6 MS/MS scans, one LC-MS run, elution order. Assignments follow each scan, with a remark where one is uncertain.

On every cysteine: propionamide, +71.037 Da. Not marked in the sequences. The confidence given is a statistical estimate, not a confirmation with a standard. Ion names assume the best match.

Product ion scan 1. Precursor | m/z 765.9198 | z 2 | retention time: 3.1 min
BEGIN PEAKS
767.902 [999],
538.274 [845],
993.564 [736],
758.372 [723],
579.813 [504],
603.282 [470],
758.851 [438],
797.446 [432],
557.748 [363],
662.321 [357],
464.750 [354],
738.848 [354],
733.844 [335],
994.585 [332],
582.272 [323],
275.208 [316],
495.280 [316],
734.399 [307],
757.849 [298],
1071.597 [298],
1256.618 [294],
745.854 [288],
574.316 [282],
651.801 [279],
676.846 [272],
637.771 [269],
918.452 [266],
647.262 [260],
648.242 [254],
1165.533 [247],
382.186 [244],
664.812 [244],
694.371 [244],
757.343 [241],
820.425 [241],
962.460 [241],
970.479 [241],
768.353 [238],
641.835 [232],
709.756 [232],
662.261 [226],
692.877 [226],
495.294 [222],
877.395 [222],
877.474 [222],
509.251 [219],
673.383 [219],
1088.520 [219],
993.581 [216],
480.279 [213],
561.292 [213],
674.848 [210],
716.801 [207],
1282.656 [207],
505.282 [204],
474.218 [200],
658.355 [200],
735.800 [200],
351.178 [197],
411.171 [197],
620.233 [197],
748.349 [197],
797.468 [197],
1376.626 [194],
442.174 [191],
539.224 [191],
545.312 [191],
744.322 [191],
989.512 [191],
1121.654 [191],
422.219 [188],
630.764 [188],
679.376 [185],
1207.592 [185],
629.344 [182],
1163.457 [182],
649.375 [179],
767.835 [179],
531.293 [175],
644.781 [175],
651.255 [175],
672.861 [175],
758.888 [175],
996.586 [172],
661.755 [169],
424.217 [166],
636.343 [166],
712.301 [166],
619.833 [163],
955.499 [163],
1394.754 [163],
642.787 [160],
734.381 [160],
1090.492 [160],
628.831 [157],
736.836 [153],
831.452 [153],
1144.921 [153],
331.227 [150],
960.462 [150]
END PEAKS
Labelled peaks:
- 797.446: y7
- 993.581: y9 +PV
- 1121.654: y10 +K
- 673.383: y12^2 +SH
- 538.274: b5
- 734.399: b7 +PV
- 831.452: b8 +P
- 464.750: b9^2 +P
- 628.831: b12^2 +TQV
- 692.877: b13^2 +Q
- 619.833: b12-H2O^2
Candidate: GQSHKPVPPTQVQK (possible, 50%)

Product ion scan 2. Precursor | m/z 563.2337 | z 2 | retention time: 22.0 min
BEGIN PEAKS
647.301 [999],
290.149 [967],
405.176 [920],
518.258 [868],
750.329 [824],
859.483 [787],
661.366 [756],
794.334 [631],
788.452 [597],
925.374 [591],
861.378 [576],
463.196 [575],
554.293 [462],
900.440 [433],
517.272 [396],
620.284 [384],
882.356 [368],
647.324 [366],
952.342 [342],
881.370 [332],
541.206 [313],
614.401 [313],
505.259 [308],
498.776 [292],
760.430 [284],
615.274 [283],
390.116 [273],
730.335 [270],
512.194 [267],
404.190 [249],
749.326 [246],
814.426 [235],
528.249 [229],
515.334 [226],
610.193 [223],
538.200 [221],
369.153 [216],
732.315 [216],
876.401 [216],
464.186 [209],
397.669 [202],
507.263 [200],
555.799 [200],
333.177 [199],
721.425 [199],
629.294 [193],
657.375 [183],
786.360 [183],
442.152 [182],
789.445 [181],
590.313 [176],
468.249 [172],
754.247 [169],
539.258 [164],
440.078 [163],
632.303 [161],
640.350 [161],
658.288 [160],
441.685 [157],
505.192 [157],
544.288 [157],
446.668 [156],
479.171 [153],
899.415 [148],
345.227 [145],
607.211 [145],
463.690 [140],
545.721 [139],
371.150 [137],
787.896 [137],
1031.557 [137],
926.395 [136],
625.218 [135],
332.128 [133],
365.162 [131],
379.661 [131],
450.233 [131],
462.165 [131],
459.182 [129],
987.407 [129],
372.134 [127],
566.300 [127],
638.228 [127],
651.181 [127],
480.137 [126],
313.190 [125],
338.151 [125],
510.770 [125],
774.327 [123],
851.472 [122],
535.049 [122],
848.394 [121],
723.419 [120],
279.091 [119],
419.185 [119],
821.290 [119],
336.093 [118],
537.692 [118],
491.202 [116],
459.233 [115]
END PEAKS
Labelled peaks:
- 290.149: y2 +DR
- 405.176: y3 +N[Deamidated]
- 518.258: y4 +L
- 647.301: y5 +E
- 794.334: y6 +M[Oxidation]
- 397.669: y6^2
- 925.374: y7 +M
- 463.196: y7^2
- 332.128: b3 +AEM
- 479.171: b4 +M[Oxidation]
- 629.294: y5-H2O
- 730.335: y6-CH4SO
- 861.378: y7-CH4SO
Candidate: AEMM[Oxidation]ELN[Deamidated]DR (confident, 98%)
Mass error: +4.5 ppm
Bond coverage: 6 of 8
Protein: Glial fibrillary acidic protein (GFAP, P14136)
Protein positions: 71-79
Organism: Homo sapiens

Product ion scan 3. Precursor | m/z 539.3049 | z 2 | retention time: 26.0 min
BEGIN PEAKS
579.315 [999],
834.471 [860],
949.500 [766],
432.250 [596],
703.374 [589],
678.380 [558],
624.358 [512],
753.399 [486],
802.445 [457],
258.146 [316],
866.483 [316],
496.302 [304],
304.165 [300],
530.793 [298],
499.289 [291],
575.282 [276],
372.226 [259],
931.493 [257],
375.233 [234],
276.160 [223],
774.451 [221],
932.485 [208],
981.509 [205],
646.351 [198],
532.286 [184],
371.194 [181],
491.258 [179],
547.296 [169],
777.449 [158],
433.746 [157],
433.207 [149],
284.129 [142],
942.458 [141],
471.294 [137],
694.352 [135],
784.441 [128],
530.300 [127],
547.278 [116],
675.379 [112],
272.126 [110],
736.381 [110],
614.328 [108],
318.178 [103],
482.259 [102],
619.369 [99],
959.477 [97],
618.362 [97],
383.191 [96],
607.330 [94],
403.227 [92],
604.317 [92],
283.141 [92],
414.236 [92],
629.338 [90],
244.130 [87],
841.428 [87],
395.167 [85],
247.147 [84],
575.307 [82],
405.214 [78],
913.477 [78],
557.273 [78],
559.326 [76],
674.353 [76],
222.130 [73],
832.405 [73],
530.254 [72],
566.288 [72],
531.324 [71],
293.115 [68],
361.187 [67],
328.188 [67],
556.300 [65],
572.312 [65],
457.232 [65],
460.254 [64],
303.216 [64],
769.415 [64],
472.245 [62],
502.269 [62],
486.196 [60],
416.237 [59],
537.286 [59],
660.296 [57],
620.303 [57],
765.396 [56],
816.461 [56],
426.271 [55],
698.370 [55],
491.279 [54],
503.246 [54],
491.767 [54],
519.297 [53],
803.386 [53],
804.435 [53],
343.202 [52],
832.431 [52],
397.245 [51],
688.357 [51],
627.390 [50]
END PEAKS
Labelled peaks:
- 276.160: y2 +EK
- 432.250: y4 +GV
- 579.315: y5 +F
- 678.380: y6 +V
- 777.449: y7 +V
- 834.471: y8 +G
- 949.500: y9 +D
- 244.130: b2 +KD
- 499.289: b5 +GVV
- 646.351: b6 +F
- 703.374: b7 +G
- 802.445: b8 +V
- 931.493: b9 +E
- 258.146: y2-H2O
- 414.236: y4-H2O
- 816.461: y8-H2O
- 932.485: y9-NH3
- 283.141: b3-H2O
- 284.129: b3-NH3
- 383.191: b4-NH3
- 482.259: b5-NH3
- 629.338: b6-NH3
- 784.441: b8-H2O
- 913.477: b9-H2O
- 471.294: a5
- 618.362: a6
- 675.379: a7
- 774.451: a8
- 530.300: precursor-H2O^2
- 530.793: precursor-NH3^2
- 272.126: int. DGV
- 304.165: int. VFG
- 371.194: int. DGVV
- 433.207: int. FGVE
Candidate: KDGVVFGVEK (confident, 99%)
Mass error: +8.0 ppm
Bond coverage: 9 of 9
Protein: Proteasome subunit alpha type-3 (PSMA3, P25788)
Protein positions: 43-52
Organism: Homo sapiens

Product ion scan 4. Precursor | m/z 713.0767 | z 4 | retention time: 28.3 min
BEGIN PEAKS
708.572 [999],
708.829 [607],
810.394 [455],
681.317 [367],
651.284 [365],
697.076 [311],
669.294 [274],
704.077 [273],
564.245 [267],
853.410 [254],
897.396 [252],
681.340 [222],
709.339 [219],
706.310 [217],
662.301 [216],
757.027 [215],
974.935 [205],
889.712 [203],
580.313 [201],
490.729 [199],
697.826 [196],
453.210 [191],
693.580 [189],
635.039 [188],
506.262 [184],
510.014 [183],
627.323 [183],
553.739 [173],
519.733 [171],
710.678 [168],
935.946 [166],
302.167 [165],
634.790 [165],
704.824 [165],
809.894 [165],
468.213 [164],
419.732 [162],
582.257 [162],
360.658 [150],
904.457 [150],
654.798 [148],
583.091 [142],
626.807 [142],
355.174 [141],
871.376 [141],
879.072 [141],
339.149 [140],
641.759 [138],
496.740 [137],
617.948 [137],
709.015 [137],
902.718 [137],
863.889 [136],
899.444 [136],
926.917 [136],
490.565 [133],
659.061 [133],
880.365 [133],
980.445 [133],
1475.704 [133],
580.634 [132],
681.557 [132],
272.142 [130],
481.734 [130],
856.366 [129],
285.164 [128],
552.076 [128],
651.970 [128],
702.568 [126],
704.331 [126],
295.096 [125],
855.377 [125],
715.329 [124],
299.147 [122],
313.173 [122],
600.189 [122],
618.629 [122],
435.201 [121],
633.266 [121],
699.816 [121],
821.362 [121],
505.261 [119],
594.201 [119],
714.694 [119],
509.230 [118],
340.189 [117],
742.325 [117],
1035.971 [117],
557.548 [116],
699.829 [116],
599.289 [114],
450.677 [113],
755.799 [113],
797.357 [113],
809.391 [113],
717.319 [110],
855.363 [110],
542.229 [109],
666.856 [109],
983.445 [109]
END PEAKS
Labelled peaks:
- 580.313: y5
- 709.339: y6 +E
- 355.174: y6^2
- 505.261: y9^2 +GDK
- 626.807: y11^2 +KN[Deamidated]
- 809.391: y14^2 +PMH
- 617.948: y16^3 +M[Oxidation]S
- 453.210: b4
- 582.257: b5 +E
- 669.294: b6 +S
- 897.396: b8 +ID
- 633.266: b17^3
- 496.740: y9-NH3^2
- 435.201: b4-H2O
- 564.245: b5-H2O
- 651.284: b6-H2O
- 980.445: b9-H2O
- 490.729: b9-H2O^2
- 697.076: precursor-CH4SO^4
- 708.572: precursor-H2O^4
- 708.829: precursor-NH3^4
- 809.894: y14^2+i
Candidate: ESVHESIDTM[Oxidation]SPMHKN[Deamidated]GDKEFQTGK (likely, 75%)

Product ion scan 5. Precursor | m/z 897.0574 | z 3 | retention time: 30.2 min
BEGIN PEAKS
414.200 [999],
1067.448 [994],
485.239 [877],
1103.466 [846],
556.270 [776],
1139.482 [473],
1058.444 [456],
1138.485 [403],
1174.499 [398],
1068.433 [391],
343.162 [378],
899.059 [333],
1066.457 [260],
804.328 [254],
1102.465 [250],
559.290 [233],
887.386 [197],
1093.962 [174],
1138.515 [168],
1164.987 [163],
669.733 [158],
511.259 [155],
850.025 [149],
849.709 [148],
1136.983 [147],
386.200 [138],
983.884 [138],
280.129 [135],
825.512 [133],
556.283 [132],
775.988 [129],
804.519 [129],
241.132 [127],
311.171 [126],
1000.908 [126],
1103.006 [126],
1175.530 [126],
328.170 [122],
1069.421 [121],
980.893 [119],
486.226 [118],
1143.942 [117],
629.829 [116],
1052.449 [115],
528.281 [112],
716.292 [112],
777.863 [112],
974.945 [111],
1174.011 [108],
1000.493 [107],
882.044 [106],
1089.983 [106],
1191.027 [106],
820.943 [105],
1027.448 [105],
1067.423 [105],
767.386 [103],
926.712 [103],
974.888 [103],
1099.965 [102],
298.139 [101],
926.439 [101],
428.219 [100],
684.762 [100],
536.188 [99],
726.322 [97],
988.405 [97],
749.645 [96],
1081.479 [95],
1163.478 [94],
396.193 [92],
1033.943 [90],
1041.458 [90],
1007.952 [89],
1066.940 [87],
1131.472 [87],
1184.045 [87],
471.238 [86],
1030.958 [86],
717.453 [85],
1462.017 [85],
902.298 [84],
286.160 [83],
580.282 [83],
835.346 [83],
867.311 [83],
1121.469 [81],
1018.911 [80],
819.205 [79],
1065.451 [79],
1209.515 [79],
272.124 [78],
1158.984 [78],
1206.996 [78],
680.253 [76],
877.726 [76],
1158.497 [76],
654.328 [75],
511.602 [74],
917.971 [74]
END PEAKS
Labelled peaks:
- 1000.493: y9
- 684.762: y12^2 +GE[Cation:Fe]E
- 804.328: y15^2 +PAA
- 1018.911: y20^2
- 1067.448: y21^2 +P
- 1138.485: y23^2 +AA
- 1174.011: y24^2 +A
- 1209.515: y25^2 +A
- 272.124: b3 +AAE
- 343.162: b4 +A
- 414.200: b5 +A
- 485.239: b6 +A
- 556.270: b7 +A
- 1158.984: b25^2
- 974.888: y19-NH3^2
- 1058.444: y21-H2O^2
- 1093.962: y22-H2O^2
- 1164.987: y24-H2O^2
- 396.193: b5-H2O
- 1121.469: b24-H2O^2
- 528.281: a7
- 280.129: int. PAE-H2O
- 298.139: int. PAE
- 311.171: int. AAAP
Candidate: AAEAAAAPAESAAPAAGEEPSKEEGEPK with an iron(III) ion in place of three protons (+52.911 Da); the site is not settled (possible, 40%)

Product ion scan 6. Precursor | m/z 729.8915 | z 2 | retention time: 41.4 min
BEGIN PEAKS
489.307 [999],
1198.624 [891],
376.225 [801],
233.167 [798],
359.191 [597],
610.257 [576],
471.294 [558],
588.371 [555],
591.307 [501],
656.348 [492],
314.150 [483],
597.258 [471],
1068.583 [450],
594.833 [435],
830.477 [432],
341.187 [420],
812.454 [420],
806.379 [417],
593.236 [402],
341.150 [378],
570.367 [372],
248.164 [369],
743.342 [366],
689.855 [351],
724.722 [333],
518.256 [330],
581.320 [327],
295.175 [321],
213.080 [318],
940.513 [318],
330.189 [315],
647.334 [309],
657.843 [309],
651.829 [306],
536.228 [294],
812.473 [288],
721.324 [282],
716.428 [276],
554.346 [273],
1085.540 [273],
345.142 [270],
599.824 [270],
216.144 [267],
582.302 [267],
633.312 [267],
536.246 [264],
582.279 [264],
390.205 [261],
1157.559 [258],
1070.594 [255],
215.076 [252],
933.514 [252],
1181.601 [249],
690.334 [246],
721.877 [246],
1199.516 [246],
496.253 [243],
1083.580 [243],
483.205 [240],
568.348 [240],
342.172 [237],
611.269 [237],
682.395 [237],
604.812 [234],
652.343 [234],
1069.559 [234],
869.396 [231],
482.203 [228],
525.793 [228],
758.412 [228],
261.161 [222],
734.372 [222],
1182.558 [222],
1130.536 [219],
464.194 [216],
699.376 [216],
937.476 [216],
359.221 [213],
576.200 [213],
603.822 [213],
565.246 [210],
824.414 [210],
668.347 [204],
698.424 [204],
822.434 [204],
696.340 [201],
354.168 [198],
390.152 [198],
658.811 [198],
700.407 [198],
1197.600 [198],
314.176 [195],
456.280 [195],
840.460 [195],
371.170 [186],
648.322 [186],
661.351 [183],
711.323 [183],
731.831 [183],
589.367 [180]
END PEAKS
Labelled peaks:
- 248.164: y2 +TK
- 376.225: y3 +Q
- 489.307: y4 +L
- 588.371: y5 +V
- 716.428: y6 +Q
- 830.477: y7 +N
- 1069.559: y9 +QQ[Ammonia-loss]
- 1198.624: y10 +E
- 656.348: y11^2 +L
- 261.161: b2 +FL
- 390.205: b3 +E
- 518.256: b4 +Q
- 743.342: b6 +Q[Ammonia-loss]N
- 359.191: y3-NH3
- 471.294: y4-H2O
- 570.367: y5-H2O
- 698.424: y6-H2O
- 812.454: y7-H2O
- 1181.601: y10-NH3
- 591.307: y10-NH3^2
- 647.334: y11-H2O^2
- 233.167: a2
- 482.203: int. QQ[Ammonia-loss]NQ
Candidate: FLEQQ[Ammonia-loss]NQVLQTK (possible, 45%); else FLEQ[Ammonia-loss]QNQVLQTK (unlikely, 25%)
Positional isomers that this scan does not fully resolve.

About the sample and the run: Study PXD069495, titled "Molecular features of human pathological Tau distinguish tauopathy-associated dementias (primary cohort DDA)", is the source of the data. The sample was obtained from Homo sapiens. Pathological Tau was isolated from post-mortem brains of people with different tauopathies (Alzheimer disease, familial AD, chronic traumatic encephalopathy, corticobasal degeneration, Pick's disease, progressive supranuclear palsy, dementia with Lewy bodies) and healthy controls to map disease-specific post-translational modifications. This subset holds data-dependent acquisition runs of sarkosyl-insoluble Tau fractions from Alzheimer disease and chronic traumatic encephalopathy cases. Recorded for this sample: material: cerebral cortex; clinical group: chronic traumatic encephalopathy; extract: sarkosyl-insoluble fraction. The proteins were cleaved with trypsin. Recorded on timsTOF Pro.